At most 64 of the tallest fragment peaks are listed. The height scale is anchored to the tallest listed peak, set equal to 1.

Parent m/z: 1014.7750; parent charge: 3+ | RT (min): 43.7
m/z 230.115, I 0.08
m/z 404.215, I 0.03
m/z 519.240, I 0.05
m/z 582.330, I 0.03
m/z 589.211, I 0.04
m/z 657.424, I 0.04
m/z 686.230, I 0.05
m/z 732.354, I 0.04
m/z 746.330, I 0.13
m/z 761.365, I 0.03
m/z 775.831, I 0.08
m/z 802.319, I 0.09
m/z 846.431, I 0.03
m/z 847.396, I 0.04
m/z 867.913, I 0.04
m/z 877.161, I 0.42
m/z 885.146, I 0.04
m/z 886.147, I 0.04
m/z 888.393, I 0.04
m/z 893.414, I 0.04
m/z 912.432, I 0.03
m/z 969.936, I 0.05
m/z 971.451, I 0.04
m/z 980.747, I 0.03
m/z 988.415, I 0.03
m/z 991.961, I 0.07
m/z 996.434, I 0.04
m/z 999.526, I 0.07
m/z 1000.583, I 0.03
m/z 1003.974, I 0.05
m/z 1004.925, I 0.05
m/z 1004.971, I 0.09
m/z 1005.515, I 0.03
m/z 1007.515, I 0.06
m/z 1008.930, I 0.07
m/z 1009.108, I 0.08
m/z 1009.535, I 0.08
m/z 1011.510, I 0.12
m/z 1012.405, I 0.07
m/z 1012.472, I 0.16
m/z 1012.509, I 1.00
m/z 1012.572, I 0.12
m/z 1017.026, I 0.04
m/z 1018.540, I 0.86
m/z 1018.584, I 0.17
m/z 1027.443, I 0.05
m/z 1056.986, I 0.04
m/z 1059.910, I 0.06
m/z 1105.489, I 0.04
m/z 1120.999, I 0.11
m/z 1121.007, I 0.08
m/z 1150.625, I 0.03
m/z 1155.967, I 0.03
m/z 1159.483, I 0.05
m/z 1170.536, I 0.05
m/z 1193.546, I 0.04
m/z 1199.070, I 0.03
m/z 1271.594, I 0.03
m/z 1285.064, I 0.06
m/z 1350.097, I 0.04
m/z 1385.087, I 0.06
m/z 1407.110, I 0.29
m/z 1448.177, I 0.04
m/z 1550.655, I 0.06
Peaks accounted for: 404.215 is y3, 519.240 is y4, 732.354 is y7, 1550.655 is y14, 775.831 is y14 2+, 991.961 is y17 2+, 1120.999 is y19 2+, 1170.536 is y20 2+, 1285.064 is y22 2+, 1407.110 is y24 2+, 230.115 is b2, 589.211 is b5, 802.319 is b7, 888.393 is b15 2+, 969.936 is b16 2+, 1027.443 is b17 2+, 1155.967 is b19 2+, 971.451 is y9-H2O, 686.230 is b6-NH3, 1009.108 is precursor-NH3 3+
Best hit: TQDEDNVEEYRIPDAYDQEGGVDQEK (confidence 99%)
Formula: C126H188N34O54 | Calculated monoisotopic mass: 3041.3010 Da | Intensity explained: 23% | Backbone bonds with an ion: 13 of 25 | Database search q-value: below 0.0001

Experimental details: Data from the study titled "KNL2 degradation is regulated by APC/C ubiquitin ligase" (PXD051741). The sample was obtained from Arabidopsis thaliana. Sample details: extract: IgG bead affinity purification, in-gel tryptic digest. For digestion, trypsin was used. Data were collected on maXis.